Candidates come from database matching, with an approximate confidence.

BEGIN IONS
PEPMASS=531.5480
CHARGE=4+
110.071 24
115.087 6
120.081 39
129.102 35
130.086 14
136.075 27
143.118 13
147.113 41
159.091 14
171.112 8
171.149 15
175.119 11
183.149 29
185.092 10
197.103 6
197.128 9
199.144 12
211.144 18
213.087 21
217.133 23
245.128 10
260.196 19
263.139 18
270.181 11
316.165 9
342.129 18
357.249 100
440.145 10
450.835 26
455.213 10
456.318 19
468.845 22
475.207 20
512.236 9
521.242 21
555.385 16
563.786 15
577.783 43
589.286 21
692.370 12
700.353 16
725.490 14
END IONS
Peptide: GRTC[Carbamidomethyl]PKPDELPFAVVVPLK (0.99)
PTMs: carbamidomethylation on C4
Calculated mass: 2122.1609 Da
Matched intensity: 75%
Backbone bonds with an ion: 10 of 18
Source protein: Beta-2-glycoprotein 1 (Apoh, A6HK92)
Position in protein: 20-38
Protein's organism: Rattus norvegicus
Neutral mass: 2122.163 Da
Peak assignments:
- Imm-F, 120.081
- y1-H2O, 129.102
- y1-NH3, 130.086
- internal AV-CO, 143.118
- y1, 147.113
- internal AV, 171.112
- internal VV-CO, 171.149
- internal LP-CO, 183.149
- internal PD-CO, 185.092
- b2-NH3, 197.103
- internal VP, 197.128
- internal VV, 199.144
- internal LP, 211.144
- internal PD, 213.087
- internal PF-CO, 217.133
- internal PF, 245.128
- y2, 260.196
- internal AVV, 270.181
- internal PFA, 316.165
- internal PDE, 342.129
- y3, 357.249
- internal PDEL, 455.213
- y4, 456.318
- b4, 475.207
- b9-H2O++, 512.236
- b9++, 521.242
- y5, 555.385
- b10++, 577.783
- b6, 700.353
- y7, 725.490

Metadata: Organism: Rattus norvegicus. Sample details: method: nanoLC-MS/MS, data-dependent acquisition, label-free. Enzyme: trypsin.